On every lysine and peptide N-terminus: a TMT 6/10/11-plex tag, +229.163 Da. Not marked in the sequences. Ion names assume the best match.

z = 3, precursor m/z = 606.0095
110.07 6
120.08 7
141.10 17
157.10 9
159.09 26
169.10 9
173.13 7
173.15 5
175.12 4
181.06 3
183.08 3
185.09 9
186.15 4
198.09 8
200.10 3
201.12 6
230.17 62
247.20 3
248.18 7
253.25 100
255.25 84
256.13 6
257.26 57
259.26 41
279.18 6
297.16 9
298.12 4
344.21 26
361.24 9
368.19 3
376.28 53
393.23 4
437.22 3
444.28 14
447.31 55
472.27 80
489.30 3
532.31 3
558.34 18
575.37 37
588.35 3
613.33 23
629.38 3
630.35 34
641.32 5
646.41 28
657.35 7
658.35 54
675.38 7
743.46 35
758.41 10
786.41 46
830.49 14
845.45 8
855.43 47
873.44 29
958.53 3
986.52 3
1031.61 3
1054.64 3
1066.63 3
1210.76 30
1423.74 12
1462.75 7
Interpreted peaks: 141.10 internal-PA-CO, 157.10 internal-SP-CO, 159.09 imm. W, 169.10 internal-PA, 173.13 internal-SI-CO, 185.09 internal-SP, 200.10 internal-AQ, 201.12 internal-SI, 230.17 intact tag, 256.13 internal-SPA, 297.16 internal-PAQ, 344.21 b1, 368.19 internal-PAQA, 376.28 y1, 444.28 a2, 447.31 y2, 472.27 b2, 558.34 y3-NH3, 575.37 y3, 629.38 y4-NH3, 630.35 a3, 641.32 b3-NH3, 646.41 y4, 658.35 b3, 743.46 y5, 758.41 a4, 786.41 b4, 830.49 y6, 845.45 a5, 855.43 b5-H2O, 873.44 b5, 958.53 a6, 986.52 b6
Top hit: NQWQSISPAQAK (99%)
Elemental formula: C75[13C]8H132N20[15N]2O23
Monoisotopic mass: 1815.0045 Da
Error: +1.2 ppm
Explained intensity: 62%
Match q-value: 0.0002

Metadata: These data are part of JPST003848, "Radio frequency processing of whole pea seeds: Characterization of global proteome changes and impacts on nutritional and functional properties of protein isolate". In terms of species, the sample is from Lathyrus oleraceus subsp. oleraceus. The sample: material: seed protein isolate. The digestion used trypsin. Data acquired on Q Exactive.